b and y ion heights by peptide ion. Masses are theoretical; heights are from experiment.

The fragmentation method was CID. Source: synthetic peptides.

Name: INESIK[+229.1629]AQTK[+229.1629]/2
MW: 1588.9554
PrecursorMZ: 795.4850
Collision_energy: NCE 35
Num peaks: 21
357.177 1 b3
376.276 21 y1
477.323 13 y2
493.298 3 b7++
517.342 17 y5++
557.293 7 b5
573.884 6 y6++
605.382 20 y3
607.851 9 b9++
617.400 75 y7++
676.419 30 y4
681.922 52 y8++
738.943 100 y9++
914.551 31 b6
985.588 14 b7
1033.677 19 y5
1113.646 14 b8
1146.761 5 y6
1214.694 13 b9
1233.793 8 y7
1362.836 2 y8

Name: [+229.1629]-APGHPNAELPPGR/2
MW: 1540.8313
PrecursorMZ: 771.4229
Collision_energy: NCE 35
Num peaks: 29
301.207 25 b1
329.193 2 y3
398.260 2 b2
426.246 26 y4
427.230 5 y8++
455.282 4 b3
475.756 1 y9++
502.262 3 b8++
539.330 29 y5
544.286 4 y10++
558.804 4 b9++
572.797 1 y11++
592.340 23 b4
607.330 3 b10++
621.323 38 y12++
668.373 3 y6
684.367 2 b12++
689.393 2 b5
739.410 100 y7
803.436 3 b6
853.453 3 y8
874.473 3 b7
950.505 67 y9
1003.516 25 b8
1087.564 4 y10
1116.600 29 b9
1144.586 3 y11
1241.639 67 y12
1367.727 3 b12

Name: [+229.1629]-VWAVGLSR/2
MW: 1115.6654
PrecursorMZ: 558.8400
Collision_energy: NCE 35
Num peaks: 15
175.119 8 y1
262.151 2 y2
301.685 25 y6++
329.239 41 b1
375.235 2 y3
432.257 11 y4
515.318 23 b2
531.325 13 y5
586.355 32 b3
602.362 22 y6
685.423 32 b4
742.445 37 b5
788.441 100 y7
855.529 28 b6
942.561 19 b7

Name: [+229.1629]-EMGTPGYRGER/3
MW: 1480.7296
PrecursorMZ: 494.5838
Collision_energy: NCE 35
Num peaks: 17
175.119 17 y1
340.677 2 y5++
359.213 19 b1
361.183 13 y3
369.188 1 y6++
417.714 22 y7++
468.238 3 y8++
496.749 2 y9++
547.275 25 b3
561.284 6 b8++
562.269 39 y10++
589.795 5 b9++
648.322 40 b4
654.316 100 b10++
802.397 4 b6
834.422 2 y7
965.460 1 b7

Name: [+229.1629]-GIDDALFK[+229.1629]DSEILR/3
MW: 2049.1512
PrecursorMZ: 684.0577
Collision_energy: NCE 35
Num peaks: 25
287.192 5 b1
288.203 2 y2
400.276 5 b2
401.287 19 y3
515.303 43 b3
530.330 2 y4
545.327 6 y7++
617.362 83 y5
618.861 32 y8++
630.330 79 b4
659.892 13 b8++
675.403 3 y9++
701.367 14 b5
710.922 85 y10++
717.406 86 b9++
732.389 9 y6
760.922 8 b10++
768.435 63 y11++
814.451 11 b6
825.443 100 b11++
881.985 52 b12++
938.527 43 b13++
961.519 5 b7
1089.646 2 y7
1236.715 2 y8

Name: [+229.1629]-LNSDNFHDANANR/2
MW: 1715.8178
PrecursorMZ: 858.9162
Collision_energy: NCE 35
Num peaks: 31
289.162 1 y2
343.254 11 b1
360.199 3 y3
457.297 12 b2
474.242 4 y4
529.742 5 y9++
544.329 6 b3
545.279 100 y5
586.780 9 b8++
587.255 8 y10++
622.299 5 b9++
659.356 79 b4
660.306 30 y6
679.320 13 b10++
687.793 2 y12++
714.839 9 b11++
771.860 11 b12++
773.399 18 b5
797.365 14 y7
920.468 20 b6
944.433 9 y8
1057.526 14 b7
1058.476 76 y9
1172.553 89 b8
1173.503 46 y10
1243.590 6 b9
1260.535 9 y11
1357.633 7 b10
1374.578 16 y12
1428.671 2 b11
1542.714 9 b12

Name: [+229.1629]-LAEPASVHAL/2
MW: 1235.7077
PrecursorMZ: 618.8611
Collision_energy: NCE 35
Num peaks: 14
340.198 11 y3
343.254 1 b1
414.291 1 b2
439.266 2 y4
517.795 100 b8++
526.298 2 y5
543.334 12 b3
553.314 96 b9++
597.336 2 y6
694.388 5 y7
711.424 5 b5
798.456 9 b6
894.468 1 y9
897.524 48 b7

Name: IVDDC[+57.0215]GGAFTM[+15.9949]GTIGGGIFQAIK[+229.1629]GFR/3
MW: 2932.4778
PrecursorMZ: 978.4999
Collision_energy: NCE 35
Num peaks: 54
322.187 3 y2
368.737 6 y4++
379.209 16 y3
425.279 5 y5++
443.214 6 b4
460.798 15 y6++
524.827 11 y7++
598.361 19 y8++
603.244 21 b5
654.903 13 y9++
660.266 5 b6
683.414 19 y10++
711.925 31 y11++
717.287 6 b7
736.467 32 y4
740.435 52 y12++
788.324 6 b8
796.977 39 y13++
847.501 34 y14++
849.551 31 y5
876.012 39 y15++
920.588 55 y6
935.393 34 b9
949.530 23 y16++
1000.053 5 y17++
1036.440 16 b10
1048.646 40 y7
1073.588 6 y18++
1109.106 11 y19++
1137.617 5 y20++
1166.128 16 y21++
1183.476 6 b11
1195.715 90 y8
1240.497 11 b12
1246.143 55 y22++
1278.145 24 b23++
1303.656 19 y23++
1306.656 11 b24++
1308.799 16 y9
1341.545 16 b13
1361.170 3 y24++
1365.820 24 y10
1380.190 60 b25++
1410.704 3 y25++
1422.842 31 y11
1454.629 8 b14
1479.863 100 y12
1511.651 3 b15
1568.672 2 b16
1592.947 16 y13
1625.693 5 b17
1693.995 3 y14
1738.777 3 b18
1751.017 11 y15

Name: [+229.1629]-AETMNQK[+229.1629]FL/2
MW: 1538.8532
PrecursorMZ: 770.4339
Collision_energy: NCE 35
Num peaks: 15
301.207 14 b1
430.250 31 b2
505.289 2 y6++
531.298 18 b3
631.352 100 b7++
636.428 22 y3
662.338 15 b4
704.887 91 b8++
764.487 4 y4
776.381 11 b5
878.530 25 y5
904.440 19 b6
1009.570 21 y6
1110.618 45 y7
1239.661 24 y8

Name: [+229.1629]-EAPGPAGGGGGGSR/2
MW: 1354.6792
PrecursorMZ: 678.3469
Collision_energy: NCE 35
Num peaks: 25
359.213 51 b1
376.194 4 y4
386.688 2 y10++
415.199 1 y11++
430.250 56 b2
433.215 4 y5
463.726 5 y12++
490.237 5 y6
499.244 4 y13++
527.303 4 b3
547.258 3 y7
584.324 11 b4
604.280 6 y8
752.414 10 b6
772.370 11 y10
809.435 6 b7
829.391 9 y11
866.457 6 b8
923.478 4 b9
926.444 100 y12
980.500 6 b10
997.481 37 y13
1037.521 3 b11
1094.543 2 b12
1181.575 7 b13

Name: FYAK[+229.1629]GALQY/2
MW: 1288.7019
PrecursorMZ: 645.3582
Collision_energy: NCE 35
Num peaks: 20
310.140 12 y2
311.139 7 b2
370.221 3 b4++
382.176 3 b3
423.224 7 y3
434.250 6 b6++
454.774 6 y6++
490.292 10 y7++
490.792 17 b7++
494.261 1 y4
551.282 5 y5
554.821 100 b8++
571.824 2 y8++
739.434 16 b4
796.456 3 b5
867.493 20 b6
908.540 9 y6
979.577 8 y7
980.577 42 b7
1108.635 2 b8

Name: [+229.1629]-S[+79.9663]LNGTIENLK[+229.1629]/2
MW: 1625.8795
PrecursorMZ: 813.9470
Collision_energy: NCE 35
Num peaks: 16
376.276 9 y1
397.169 2 b1
489.360 3 y2
603.403 7 y3
624.296 3 b3
681.317 2 b4
732.445 5 y4
782.365 100 b5
845.529 4 y5
946.577 3 y6
1003.599 4 y7
1024.491 2 b7
1117.641 4 y8
1138.534 1 b8
1230.725 4 y9
1251.618 4 b9